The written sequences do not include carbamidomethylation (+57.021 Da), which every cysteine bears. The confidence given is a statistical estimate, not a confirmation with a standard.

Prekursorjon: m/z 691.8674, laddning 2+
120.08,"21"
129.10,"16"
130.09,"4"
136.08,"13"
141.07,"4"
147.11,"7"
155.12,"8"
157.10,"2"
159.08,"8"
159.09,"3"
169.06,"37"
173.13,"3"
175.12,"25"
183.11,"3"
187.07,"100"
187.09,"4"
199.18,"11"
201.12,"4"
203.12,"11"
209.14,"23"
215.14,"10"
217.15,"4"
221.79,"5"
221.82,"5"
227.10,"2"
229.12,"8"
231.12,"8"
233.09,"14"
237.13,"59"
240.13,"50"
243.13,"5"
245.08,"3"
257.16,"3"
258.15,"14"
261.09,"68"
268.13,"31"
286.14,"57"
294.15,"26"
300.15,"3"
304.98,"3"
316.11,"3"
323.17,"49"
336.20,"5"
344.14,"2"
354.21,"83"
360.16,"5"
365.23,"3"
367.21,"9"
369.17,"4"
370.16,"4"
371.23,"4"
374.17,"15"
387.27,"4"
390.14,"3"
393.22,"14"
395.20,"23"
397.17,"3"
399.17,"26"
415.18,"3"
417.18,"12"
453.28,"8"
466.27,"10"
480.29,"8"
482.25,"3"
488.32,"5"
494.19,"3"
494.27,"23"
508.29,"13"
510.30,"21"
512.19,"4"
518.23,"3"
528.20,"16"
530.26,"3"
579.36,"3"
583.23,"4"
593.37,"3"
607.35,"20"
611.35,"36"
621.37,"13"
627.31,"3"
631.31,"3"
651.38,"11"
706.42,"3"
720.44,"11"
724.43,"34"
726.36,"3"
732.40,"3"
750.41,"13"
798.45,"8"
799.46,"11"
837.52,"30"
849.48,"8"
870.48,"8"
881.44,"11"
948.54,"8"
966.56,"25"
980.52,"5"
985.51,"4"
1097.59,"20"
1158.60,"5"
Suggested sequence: EGVMELLTGVHVV
Posterior probability: 0.99
Molecular formula: C61H103N15O19S | Precursor error: -5.3 ppm | Share of listed intensity explained: 62% | Backbone bonds with an ion: 10 of 12 | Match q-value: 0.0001 | Protein: Probable proline--tRNA ligase, mitochondrial (Pars2, Q8CFI5) | Location: 463-475 | Species: Mus musculus | Observed mass: 1381.720 Da
Fragment annotation: {"217.15": "y(2)+ +VV", "354.21": "y(3)+ +H", "453.28": "y(4)+ +V", "510.30": "y(5)+ +G", "611.35": "y(6)+ +T", "724.43": "y(7)+ +L", "837.52": "y(8)+ +L", "966.56": "y(9)+ +E", "1097.59": "y(10)+ +M", "187.07": "b(2)+ +EG", "286.14": "b(3)+ +V", "417.18": "b(4)+ +M", "336.20": "y(3)-H2O+", "706.42": "y(7)-H2O+", "948.54": "y(9)-H2O+", "169.06": "b(2)-H2O+", "268.13": "b(3)-H2O+", "399.17": "b(4)-H2O+", "159.08": "a(2)+", "258.15": "a(3)+", "129.10": "int(GV-CO)", "157.10": "int(GV)", "203.12": "int(VM-CO)", "209.14": "int(VH-CO)", "215.14": "int(LT)", "231.12": "int(VM)", "233.09": "int(ME-CO)", "237.13": "int(VH)", "243.13": "int(EL)", "261.09": "int(ME)", "294.15": "int(GVH)", "371.23": "int(LTGV)", "374.17": "int(MEL)", "393.22": "int(GVHV)", "395.20": "int(TGVH)"}

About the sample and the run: The analysed material came from Mus musculus. Sample details: material: male germ cells; fraction: fraction 2. Proteolytic enzyme: trypsin. Run on Q Exactive HF, fragmented with HCD.